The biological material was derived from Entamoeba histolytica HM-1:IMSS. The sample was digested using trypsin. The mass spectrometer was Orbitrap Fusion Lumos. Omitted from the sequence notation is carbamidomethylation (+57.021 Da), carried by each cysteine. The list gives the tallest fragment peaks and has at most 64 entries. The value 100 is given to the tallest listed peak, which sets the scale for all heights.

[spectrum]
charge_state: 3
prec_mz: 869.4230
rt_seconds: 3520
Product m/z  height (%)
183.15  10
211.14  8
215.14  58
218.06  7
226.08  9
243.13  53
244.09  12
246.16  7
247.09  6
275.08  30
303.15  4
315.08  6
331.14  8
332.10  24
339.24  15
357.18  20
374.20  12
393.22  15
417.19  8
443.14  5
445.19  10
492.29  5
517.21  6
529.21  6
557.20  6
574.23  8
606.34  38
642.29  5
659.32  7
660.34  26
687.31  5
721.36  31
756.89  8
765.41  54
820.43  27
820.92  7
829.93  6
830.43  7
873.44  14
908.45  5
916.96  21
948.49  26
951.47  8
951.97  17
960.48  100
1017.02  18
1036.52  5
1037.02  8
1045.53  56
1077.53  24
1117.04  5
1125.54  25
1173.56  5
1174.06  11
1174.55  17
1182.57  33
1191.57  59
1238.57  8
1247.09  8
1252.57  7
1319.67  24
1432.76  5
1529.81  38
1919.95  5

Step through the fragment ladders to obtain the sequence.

Charge 3+ and m/z 869.4230 put the neutral mass of the precursor at 2605.247 Da.

The y series goes from the C-terminus, and its starting value is water plus a proton (19.018):
y2 246.16: +227.14 = a gap consistent with A + R, or L/I + N, or Q + V
y3 393.22: +147.06 = F
y4 492.29: +99.07 = V
y5 606.34: +114.05 = N
y6 721.36: +115.02 = D
y7 820.43: +99.07 = V
y8 948.49: +128.06 = Q
y9 1077.53: +129.04 = E
y10 1191.57: +114.04 = N
y11 1319.67: +128.10 = K
y12 1432.76: +113.09 = L/I
y13 1529.81: +97.05 = P
y? 1919.95: +390.14 = residues not identified by this step
Beyond the last y ion, up to the whole peptide (MH+): 686.30 = residues not identified by this step

b ladder as read from the N-terminus, with a proton (1.007) as the base:
b2 243.13: +242.12 = a gap consistent with E + L/I, or K + N
b3 357.18: +114.05 = N
b4 517.21: +160.03 = C(+57.02)
b5 574.23: +57.02 = G
b6 687.31: +113.08 = L/I

So far the sequence reads [242.12]NCGL[390.14]PLKNEQVDNVF[227.14], with masses in place of the unread parts. Each L may be isoleucine.

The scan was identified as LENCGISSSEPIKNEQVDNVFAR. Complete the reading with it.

Gap 242.12 -> LE (242.127)
Gap 390.14 -> SSSE (390.139)
Gap 227.14 -> AR (227.138)
The whole peptide comes to 2605.244 Da, against 2605.247 measured.

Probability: 0.99
Explained peaks:
- 246.16: y2
- 393.22: y3
- 492.29: y4
- 606.34: y5
- 721.36: y6
- 820.43: y7
- 948.49: y8
- 1077.53: y9
- 1191.57: y10
- 1319.67: y11
- 660.34: y11^2
- 1432.76: y12
- 1529.81: y13
- 765.41: y13^2
- 829.93: y14^2
- 873.44: y15^2
- 916.96: y16^2
- 1919.95: y17
- 960.48: y17^2
- 1017.02: y18^2
- 1045.53: y19^2
- 1125.54: y20^2
- 1182.57: y21^2
- 1247.09: y22^2
- 243.13: b2
- 357.18: b3
- 517.21: b4
- 574.23: b5
- 687.31: b6
- 1173.56: y10-18
- 1174.55: y10-17
- 756.89: y13-17^2
- 820.92: y14-18^2
- 908.45: y16-17^2
- 951.47: y17-18^2
- 951.97: y17-17^2
- 1036.52: y19-18^2
- 1037.02: y19-17^2
- 1117.04: y20-17^2
- 1174.06: y21-17^2
- 1238.57: y22-17^2
- 557.20: b5-17
- 215.14: a2
- 659.32: a6
- 183.15: int PI-28
- 211.14: int PI
- 218.06: int CG
- 226.08: int EN-18
- 244.09: int EN
- 247.09: int NC-28
- 275.08: int NC
- 331.14: int CGI
- 332.10: int NCG
- 339.24: int PIK
- 445.19: int NCGI
- 830.43: y14^2 isotope